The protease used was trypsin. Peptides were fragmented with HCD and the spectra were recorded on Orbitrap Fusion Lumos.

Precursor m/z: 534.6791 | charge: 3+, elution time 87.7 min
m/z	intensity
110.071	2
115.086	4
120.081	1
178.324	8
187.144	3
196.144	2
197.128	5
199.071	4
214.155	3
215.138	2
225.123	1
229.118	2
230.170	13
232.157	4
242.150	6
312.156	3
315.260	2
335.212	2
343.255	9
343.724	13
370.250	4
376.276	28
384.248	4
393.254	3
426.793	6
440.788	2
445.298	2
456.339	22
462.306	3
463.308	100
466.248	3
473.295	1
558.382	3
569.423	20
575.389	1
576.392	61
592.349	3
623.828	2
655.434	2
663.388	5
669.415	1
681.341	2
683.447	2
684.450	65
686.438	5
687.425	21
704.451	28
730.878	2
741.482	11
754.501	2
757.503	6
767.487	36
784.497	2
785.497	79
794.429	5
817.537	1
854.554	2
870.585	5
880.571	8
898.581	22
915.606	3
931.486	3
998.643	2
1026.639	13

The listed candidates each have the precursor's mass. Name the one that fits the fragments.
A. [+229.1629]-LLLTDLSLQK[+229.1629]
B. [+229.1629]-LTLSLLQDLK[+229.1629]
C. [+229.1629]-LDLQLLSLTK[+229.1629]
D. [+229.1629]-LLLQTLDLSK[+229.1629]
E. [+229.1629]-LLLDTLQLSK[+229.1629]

Option E. The number of matched b and y ions is 8 for A, 5 for B, 2 for C, 8 for D and 13 for E.

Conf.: firm, 99%
Ions assigned: 376.276 y1 +K[+229.1629] | 463.308 y2 +S | 232.157 y2++ | 576.392 y3 +L | 704.451 y4 +Q | 817.537 y5 +L | 343.255 b1 +[+229.1629]-L | 456.339 b2 +L | 569.423 b3 +L | 684.450 b4 +D | 785.497 b5 +T | 898.581 b6 +L | 1026.639 b7 +Q | 445.298 y2-H2O | 558.382 y3-H2O | 686.438 y4-H2O | 687.425 y4-NH3 | 343.724 y4-H2O++ | 767.487 b5-H2O | 880.571 b6-H2O | 315.260 a1 | 757.503 a5 | 870.585 a6 | 998.643 a7 | 187.144 TL-CO internal | 197.128 TL-H2O internal | 214.155 LQ-CO internal | 215.138 TL internal | 229.118 LD internal | 242.150 LQ internal | 230.170 cleaved tag